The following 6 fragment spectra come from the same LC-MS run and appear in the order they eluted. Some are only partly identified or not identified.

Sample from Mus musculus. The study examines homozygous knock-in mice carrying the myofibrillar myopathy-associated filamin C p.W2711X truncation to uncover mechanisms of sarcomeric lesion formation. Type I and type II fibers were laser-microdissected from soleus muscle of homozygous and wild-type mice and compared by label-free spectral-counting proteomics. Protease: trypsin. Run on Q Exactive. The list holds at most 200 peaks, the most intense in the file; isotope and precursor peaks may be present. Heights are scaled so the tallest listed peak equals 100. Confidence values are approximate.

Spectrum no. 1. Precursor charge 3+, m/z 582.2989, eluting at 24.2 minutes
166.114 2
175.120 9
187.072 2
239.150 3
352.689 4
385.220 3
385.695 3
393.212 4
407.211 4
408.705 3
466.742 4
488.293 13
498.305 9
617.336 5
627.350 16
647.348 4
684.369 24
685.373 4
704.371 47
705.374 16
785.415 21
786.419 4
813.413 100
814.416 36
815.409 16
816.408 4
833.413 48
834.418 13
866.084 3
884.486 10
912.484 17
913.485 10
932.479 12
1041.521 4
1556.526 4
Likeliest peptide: VRELEGEVESEQK[+57.0215]R (0.70); or VRELEGEVESE[+57.0215]QKR (0.05); or none of these (0.25)
Ions assigned under the best match:
813.41	b7
833.41	y6
704.37	y5
814.42	b7 13C
684.37	b6
785.42	a7
912.48	b8
627.35	b5
815.41	y6-H2O
705.37	y5 13C
488.29	y3
834.42	y6 13C
932.48	y7
913.49	b8 13C
884.49	a8
175.12	y1
498.31	b4
617.34	y4
466.74	y7²⁺
685.37	b6 13C
786.42	a7 13C
1041.52	b9
816.41	y6-H2O 13C
352.69	y5²⁺
407.21	b7²⁺
239.15	b2-NH3
385.22	b3
187.07	int(EG)

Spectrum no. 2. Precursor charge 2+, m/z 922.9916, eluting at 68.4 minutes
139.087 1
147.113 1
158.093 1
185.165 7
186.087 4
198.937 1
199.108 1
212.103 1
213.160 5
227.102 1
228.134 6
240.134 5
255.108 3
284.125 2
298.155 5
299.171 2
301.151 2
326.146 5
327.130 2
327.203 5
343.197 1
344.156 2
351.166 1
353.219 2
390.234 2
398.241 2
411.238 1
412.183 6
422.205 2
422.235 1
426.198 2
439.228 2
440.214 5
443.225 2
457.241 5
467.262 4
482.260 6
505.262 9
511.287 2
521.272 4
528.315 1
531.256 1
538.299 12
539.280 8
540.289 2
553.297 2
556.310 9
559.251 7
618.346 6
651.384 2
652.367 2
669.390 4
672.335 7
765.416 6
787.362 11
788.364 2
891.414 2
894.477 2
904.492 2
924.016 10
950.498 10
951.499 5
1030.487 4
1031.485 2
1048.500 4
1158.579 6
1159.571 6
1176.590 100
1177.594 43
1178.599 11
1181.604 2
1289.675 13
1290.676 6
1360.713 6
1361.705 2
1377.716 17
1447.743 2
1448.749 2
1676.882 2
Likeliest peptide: VLNASAIPEGQFIDSK[+27.9949]K (0.90)
Monoisotopic mass: 1843.9680 Da | Bond coverage: 12 of 16
Ions assigned:
1176.59	y10
1177.59	y10 13C
1289.68	y11
538.30	b6-H2O
1178.60	y10 13C2
950.50	y8
505.26	y4
556.31	b6
539.28	b6-NH3
559.25	int(PEGQF)
672.34	int(PEGQFI)
185.17	a2
618.35	y5
1158.58	y10-H2O
765.42	y6
1290.68	y11 13C
1360.71	y12
228.13	int(LN)
412.18	int(PEGQ)
327.20	b3
213.16	b2
951.50	y8 13C
186.09	int(NA)
467.26	b5-H2O
669.39	b7
1447.74	y13
390.23	y3
1361.71	y12 13C
398.24	b4
652.37	b7-NH3
1448.75	y13 13C
344.16	int(NASA)
299.17	int(LNA)
284.13	int(PEG)
651.38	b7-H2O
528.32	a6
343.20	int(ASAI)
147.11	y1
158.09	int(NA-CO)
227.10	int(PE)
199.11	int(PE-CO)

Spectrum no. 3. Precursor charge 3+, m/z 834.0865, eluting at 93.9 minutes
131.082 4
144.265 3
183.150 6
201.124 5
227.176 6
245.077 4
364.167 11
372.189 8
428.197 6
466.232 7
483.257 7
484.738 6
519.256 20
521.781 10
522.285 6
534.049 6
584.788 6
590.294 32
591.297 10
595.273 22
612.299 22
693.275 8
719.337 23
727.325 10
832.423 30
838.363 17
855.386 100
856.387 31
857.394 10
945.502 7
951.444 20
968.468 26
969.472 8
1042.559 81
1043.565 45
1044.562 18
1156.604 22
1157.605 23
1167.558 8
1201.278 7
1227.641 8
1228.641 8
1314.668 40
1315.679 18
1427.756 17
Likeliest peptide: M[+15.9949]QGTLEDQIIQANPLLEAFGN[-17.0265]AK (0.35); or none of these (0.65)
Ions assigned:
855.39	b8-CH4SO
1042.56	y10
1043.57	y10 13C
590.29	y6
856.39	b8-CH4SO 13C
832.42	y8
968.47	b9-CH4SO
1157.61	y11 13C
719.34	y7
1156.60	y11
612.30	b6-CH4SO
519.26	y5
1044.56	y10 13C2
857.39	b8-CH4SO 13C2
591.30	y6 13C
727.33	b7-CH4SO
521.78	y10²⁺
1228.64	y12 13C
1227.64	y12
372.19	y4
969.47	b9-CH4SO 13C
945.50	y9
483.26	b5-CH4SO
522.29	y10²⁺ 13C
201.12	y2-NH3

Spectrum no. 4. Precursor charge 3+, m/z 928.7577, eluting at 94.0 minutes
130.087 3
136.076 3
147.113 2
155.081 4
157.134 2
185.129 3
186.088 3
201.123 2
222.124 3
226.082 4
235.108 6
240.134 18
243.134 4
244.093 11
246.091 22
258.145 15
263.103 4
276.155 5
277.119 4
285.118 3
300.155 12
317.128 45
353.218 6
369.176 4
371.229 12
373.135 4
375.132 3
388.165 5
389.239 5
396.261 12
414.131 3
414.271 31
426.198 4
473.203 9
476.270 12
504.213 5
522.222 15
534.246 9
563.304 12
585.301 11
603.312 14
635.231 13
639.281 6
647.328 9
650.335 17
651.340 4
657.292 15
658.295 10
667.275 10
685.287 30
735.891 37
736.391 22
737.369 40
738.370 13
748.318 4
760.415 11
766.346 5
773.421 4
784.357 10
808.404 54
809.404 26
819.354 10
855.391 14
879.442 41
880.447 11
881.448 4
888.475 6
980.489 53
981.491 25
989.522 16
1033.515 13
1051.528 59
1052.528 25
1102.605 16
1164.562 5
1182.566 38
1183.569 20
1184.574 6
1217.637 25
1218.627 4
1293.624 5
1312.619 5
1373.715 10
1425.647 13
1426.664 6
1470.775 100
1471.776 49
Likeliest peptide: EKLC[+47.9847]YVALDFENEMATAASSSSLEK (0.90)
Monoisotopic mass: 2783.2517 Da | Bond coverage: 19 of 24
Ions assigned:
1051.53	y11
808.40	y8
980.49	y10
879.44	y9
737.37	y7
1182.57	y12
685.29	b5
809.40	y8 13C
981.49	y10 13C
1052.53	y11 13C
1183.57	y12 13C
240.13	b2-H2O
650.34	y6
258.15	b2
522.22	b4
657.29	a5
855.39	b7
1033.52	y11-H2O
738.37	y7 13C
1425.65	y14
371.23	b3
563.30	y5
476.27	y4
300.16	int(ALD)
880.45	y9 13C
244.09	int(EN)
784.36	b6
658.30	a5 13C
667.28	b5-H2O
353.22	b3-H2O
1184.57	y12 13C2
235.11	int(DF-CO)
504.21	b4-H2O
276.16	y2
766.35	b6-H2O
389.24	y3
1164.56	y12-H2O
226.08	int(EN-H2O)
243.13	int(LE)
881.45	y9 13C2
651.34	y6 13C
373.14	int(ENE)
277.12	int(FE)
263.10	int(DF)
375.13	int(NEM)
414.13	int(C[+47.9847]YV)
136.08	Y immonium
130.09	y1-NH3
185.13	int(AL)
201.12	int(SL)
147.11	y1
157.13	int(AL-CO)

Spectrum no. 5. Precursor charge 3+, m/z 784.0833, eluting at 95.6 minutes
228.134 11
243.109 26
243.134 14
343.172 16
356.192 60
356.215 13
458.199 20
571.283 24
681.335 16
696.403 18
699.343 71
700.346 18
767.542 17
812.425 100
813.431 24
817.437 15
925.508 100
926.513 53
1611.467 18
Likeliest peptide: NQILNLTTDNANILLQIDN[-17.0265]AR (0.40); or none of these (0.60)
Ions assigned:
925.51	y8
812.43	y7
699.34	y6
356.19	b3
926.51	y8 13C
243.11	b2
813.43	y7 13C
571.28	y5
458.20	y4
696.40	b6
700.35	y6 13C
343.17	y3
681.34	y6-H2O
228.13	int(LN)

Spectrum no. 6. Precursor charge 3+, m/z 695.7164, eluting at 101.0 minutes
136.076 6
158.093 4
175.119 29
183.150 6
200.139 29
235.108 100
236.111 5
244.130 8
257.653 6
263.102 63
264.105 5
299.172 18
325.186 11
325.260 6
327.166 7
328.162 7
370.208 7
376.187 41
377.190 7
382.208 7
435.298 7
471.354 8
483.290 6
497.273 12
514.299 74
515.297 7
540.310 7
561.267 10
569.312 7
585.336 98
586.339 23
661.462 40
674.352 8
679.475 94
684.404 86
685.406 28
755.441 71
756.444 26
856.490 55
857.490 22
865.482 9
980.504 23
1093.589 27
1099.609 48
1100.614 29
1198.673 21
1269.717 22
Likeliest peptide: DFLAGGIAAAVSK[+27.9949]TAVAPIER (0.90)
Monoisotopic mass: 2084.1266 Da | Bond coverage: 13 of 20
Ions assigned:
235.11	a2
585.34	y5
684.40	y6
514.30	y4
755.44	y7
263.10	b2
856.49	y8
1099.61	y10
376.19	b3
175.12	y1
1100.61	y10 13C
685.41	y6 13C
756.44	y7 13C
586.34	y5 13C
857.49	y8 13C
1269.72	y12
1198.67	y11
299.17	int(LAGG)
497.27	y4-NH3
561.27	b6
674.35	b7
244.13	int(SK[+27.9949])
515.30	y4 13C
377.19	b3 13C
257.65	y4²⁺
236.11	a2 13C
264.11	b2 13C
158.09	y1-NH3